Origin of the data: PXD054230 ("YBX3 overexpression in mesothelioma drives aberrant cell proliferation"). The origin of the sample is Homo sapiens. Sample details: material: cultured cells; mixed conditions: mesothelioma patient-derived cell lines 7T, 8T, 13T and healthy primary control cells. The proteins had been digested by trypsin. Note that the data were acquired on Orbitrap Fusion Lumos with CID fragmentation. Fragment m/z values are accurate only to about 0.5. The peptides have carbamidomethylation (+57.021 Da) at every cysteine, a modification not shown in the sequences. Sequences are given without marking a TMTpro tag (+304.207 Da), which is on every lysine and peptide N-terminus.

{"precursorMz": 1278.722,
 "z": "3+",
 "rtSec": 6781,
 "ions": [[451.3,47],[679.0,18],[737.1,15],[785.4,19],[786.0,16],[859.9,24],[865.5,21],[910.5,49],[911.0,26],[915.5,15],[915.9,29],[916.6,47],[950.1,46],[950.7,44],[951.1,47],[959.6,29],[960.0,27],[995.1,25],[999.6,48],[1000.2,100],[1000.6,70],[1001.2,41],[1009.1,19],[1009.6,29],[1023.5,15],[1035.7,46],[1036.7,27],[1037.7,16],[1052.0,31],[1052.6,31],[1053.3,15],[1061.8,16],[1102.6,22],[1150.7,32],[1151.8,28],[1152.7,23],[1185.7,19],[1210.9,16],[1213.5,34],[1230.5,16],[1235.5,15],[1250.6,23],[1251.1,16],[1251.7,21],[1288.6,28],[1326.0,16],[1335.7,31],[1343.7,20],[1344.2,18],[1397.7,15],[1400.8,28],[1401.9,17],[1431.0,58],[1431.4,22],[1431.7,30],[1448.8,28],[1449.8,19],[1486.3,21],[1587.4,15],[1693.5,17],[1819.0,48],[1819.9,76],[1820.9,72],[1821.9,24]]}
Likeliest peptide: GLYGIKDDVFLSVPCILGQN[Deamidated]GISDLVK (90%)
Modifications: deamidation on N20
Intensity explained: 28%
Bonds covered: 11 of 26
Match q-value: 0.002
Protein's organism: Homo sapiens
Observed mass: 3833.144 Da
Marked peaks:
y1+ 451.3
y5+ 865.5
y7+ 1035.7
y8+ 1150.7
y10+ 1335.7
y11+ 1448.8
y14+ 1819.0
y15++ 960.0
y22+++ 1009.6
b9++ 785.4
b11++ 915.5
b13++ 1009.1
b17++ 1250.6
y11-NH3+ 1431.7
b13-H2O++ 999.6
y7+ iso1 1036.7
y8+ iso1 1151.8
y11+ iso1 1449.8